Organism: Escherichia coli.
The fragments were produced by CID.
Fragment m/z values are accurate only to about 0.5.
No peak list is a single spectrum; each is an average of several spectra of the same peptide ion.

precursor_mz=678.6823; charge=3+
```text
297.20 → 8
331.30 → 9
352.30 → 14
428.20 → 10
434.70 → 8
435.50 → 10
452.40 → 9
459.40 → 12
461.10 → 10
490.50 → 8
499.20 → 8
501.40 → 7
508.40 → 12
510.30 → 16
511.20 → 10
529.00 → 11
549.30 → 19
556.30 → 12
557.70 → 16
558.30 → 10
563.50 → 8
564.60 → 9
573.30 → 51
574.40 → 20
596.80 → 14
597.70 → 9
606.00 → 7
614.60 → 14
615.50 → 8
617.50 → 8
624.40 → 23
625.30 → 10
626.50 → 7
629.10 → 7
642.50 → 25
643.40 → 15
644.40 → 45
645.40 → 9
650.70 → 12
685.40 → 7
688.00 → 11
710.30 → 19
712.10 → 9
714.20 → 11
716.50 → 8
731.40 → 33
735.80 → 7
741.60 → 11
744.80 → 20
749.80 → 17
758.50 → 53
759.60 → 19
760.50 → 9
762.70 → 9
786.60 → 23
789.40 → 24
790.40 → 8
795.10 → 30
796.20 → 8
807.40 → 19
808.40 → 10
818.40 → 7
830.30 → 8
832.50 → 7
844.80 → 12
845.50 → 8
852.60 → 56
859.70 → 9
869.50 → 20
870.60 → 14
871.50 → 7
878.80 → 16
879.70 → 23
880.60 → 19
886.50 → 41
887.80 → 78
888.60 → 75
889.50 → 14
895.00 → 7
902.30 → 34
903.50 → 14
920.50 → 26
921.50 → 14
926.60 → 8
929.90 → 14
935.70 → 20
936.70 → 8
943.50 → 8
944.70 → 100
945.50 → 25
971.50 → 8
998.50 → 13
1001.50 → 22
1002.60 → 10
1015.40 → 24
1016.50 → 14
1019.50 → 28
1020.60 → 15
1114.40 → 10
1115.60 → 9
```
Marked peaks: 331.30 y3 +ALK, 459.40 y4 +Q, 573.30 y5 +N, 644.40 y6 +A, 758.50 y7 +N, 886.50 y8 +Q, 508.40 y9++ +E, 614.60 y11++ +LV, 688.00 y12++ +F, 795.10 y14++ +TI, 807.40 b7, 920.50 b8 +L, 1019.50 b9 +V, 510.30 b9++, 731.40 b13++, 852.60 b15++ +NQ, 887.80 b16++ +A, 944.70 b17++ +L, 556.30 y5-NH3, 869.50 y8-NH3, 297.20 b3-H2O, 428.20 b4-H2O, 789.40 b7-H2O, 501.40 b9-H2O++, 574.40 y5 isotope, 645.40 y6 isotope, 759.60 y7 isotope, 808.40 b7 isotope, 870.60 y8-NH3 isotope, 921.50 b8 isotope, 1020.60 b9 isotope
Match: EQGMTIFLVEQNANQALK
Posterior probability: 99%
Calculated monoisotopic mass: 2033.0252 Da
Intensity explained: 47%
Protein: High-affinity branched-chain amino acid transport ATP-binding protein LivF (livF, P22731)
Species: Escherichia coli
Residues the ladder does not order: E1-M4, T5-I6